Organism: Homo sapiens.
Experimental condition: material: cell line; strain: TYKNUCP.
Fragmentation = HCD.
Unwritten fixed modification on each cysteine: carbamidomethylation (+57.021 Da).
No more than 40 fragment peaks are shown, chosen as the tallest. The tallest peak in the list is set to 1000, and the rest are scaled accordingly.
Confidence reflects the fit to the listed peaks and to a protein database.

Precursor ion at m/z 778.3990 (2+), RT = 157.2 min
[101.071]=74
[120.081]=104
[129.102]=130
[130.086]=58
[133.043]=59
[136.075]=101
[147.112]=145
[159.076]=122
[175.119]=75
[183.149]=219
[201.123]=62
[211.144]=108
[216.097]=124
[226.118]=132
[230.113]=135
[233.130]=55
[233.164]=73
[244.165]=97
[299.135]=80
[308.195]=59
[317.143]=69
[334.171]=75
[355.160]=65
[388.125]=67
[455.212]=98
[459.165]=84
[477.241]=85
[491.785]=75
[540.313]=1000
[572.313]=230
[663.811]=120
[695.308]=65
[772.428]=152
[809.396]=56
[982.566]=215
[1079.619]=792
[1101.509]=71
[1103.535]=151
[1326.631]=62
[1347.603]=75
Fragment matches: y1 +R = 175.12; y6 = 572.31; y8 +SL = 772.43; y10 +PI = 982.57; y10++ = 491.79; y11 +P = 1079.62; y11++ = 540.31; b2 +SA = 159.08; b3 +A = 230.11; b4 +S = 317.14; b4-H2O = 299.14; b5-H2O = 459.17; internal PI-CO = 183.15; internal IS = 201.12; internal PI = 211.14; internal PPI = 308.20; imm C(cam) = 133.04
Likeliest peptide: SAASCPPISLPAAASR
Est. probability: 0.99
Formula: C65H110N20O22S
Precursor error: +0.7 ppm
Cleavages seen: 8 of 15
Source protein: Glycine--tRNA ligase (GARS1, P41250)
Location: 37-52
Protein's organism: Homo sapiens
Order taken from the database: S1-A2, P7-I8, S9-L10, P11-S15